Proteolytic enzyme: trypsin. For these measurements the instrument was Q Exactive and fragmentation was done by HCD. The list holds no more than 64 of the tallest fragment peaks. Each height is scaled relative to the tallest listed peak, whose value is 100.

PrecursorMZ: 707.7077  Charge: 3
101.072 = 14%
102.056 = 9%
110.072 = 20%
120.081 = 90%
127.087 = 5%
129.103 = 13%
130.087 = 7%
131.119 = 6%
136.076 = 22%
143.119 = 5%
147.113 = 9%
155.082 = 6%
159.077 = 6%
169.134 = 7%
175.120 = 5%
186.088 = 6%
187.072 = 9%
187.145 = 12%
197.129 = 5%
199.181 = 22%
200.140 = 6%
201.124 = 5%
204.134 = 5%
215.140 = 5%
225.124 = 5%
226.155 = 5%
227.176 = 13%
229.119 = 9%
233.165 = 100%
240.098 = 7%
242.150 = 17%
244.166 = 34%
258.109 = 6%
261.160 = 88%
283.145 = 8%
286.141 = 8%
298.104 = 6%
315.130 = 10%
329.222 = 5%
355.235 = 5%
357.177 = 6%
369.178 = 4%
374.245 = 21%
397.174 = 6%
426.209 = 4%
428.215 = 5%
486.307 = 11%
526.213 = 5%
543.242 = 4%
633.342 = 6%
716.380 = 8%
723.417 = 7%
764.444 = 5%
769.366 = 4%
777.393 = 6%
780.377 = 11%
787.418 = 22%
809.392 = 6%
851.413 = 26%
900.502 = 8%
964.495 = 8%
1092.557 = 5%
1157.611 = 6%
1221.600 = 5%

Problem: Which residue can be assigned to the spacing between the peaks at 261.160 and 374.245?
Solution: Taking the difference yields 113.085, in agreement with leucine or isoleucine (L/I), residue mass 113.084.

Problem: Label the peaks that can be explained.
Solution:
147.11,y1
244.17,y2
486.31,y3
633.34,y4
780.38,y5
851.41,y6
426.21,y6²⁺
964.50,y7
1092.56,y8
1221.60,y9
261.16,b2
374.25,b3
129.10,y1-H2O
130.09,y1-NH3
226.16,y2-H2O
716.38,y5-CH4SO
787.42,y6-CH4SO
900.50,y7-CH4SO
809.39,y13-NH3²⁺
233.17,a2
159.08,internal GE-CO
186.09,internal QG
187.07,internal GE
199.18,internal LI-CO
201.12,internal EV-CO
227.18,internal LI
229.12,internal EV
240.10,internal EQ-H2O
242.15,internal LQ
258.11,internal EQ
286.14,internal GEV
315.13,internal QGE
355.24,internal ILQ
357.18,internal VEQ
428.22,internal LQGE
101.07,immonium Q
102.06,immonium E
120.08,immonium F

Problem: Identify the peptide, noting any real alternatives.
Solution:
1. FLILQGEVEQIAM[Oxidation]M[Oxidation]K[GG]PK (prob. 0.99)